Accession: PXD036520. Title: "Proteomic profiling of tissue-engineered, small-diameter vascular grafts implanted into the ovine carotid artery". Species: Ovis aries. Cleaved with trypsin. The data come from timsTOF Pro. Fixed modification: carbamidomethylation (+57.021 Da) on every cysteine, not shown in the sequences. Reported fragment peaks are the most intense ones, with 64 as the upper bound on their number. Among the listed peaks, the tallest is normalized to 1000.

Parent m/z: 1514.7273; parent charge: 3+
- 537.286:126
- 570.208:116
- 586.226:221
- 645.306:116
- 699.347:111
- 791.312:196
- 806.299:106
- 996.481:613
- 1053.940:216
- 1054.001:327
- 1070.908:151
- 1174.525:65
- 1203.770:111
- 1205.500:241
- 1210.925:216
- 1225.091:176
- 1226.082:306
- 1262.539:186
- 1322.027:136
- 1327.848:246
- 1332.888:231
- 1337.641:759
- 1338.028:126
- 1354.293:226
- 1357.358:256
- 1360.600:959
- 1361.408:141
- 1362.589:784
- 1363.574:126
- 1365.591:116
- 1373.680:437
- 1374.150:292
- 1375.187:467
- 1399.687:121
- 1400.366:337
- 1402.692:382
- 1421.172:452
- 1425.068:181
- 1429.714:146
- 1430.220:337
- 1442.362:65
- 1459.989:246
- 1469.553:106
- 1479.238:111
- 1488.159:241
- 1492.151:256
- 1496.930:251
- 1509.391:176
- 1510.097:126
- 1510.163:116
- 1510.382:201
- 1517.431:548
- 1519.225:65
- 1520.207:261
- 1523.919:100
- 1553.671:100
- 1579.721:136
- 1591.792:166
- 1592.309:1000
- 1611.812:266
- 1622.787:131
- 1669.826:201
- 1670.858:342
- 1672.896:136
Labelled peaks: 996.48 [y_17++], 1054.00 [y_18++], 1337.64 [y_23++], 1429.71 [y_25++], 1479.24 [y_26++], 1591.79 [y_28++], 1669.83 [y_30++], 1360.60 [b_12+], 1421.17 [y_25-NH3++], 586.23 [b_5-H2O+], 1430.22 [y_25++ isotope]
Best candidate: EAM(ox)QQADDWLGVPQVIAPEEIVDPNVDEHSVMTYLSQFPK
Confidence in the match: 60%
Precursor neutral mass: 4541.160 Da